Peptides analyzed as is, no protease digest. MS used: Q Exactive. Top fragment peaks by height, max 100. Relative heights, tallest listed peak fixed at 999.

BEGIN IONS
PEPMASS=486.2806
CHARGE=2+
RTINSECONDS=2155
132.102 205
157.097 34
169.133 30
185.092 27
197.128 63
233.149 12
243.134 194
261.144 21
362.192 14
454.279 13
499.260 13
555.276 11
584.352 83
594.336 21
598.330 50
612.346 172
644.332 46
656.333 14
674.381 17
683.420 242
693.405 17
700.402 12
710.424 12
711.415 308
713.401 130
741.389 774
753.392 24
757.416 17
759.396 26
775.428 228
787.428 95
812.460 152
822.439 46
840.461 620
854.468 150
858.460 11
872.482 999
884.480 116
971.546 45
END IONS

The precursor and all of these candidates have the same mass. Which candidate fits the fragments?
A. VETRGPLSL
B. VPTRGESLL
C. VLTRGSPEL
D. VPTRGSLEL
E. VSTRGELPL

Candidate D.

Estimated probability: 99%
Peak annotations: y1 +L (132.102); y2 +E (261.144); y6 (674.381); y7 +T (775.428); y8 +P (872.482); b2 +VP (197.128); b4 +TR (454.279); b6 +GS (598.330); b7 +L (711.415); b8 +E (840.461); y2-H2O (243.134); y7-H2O (757.416); y8-H2O (854.468); b7-H2O (693.405); b8-H2O (822.439); a2 (169.133); a7 (683.420); a8 (812.460); precursor (971.546); PTRGS internal (499.260); PTRGSL internal (612.346)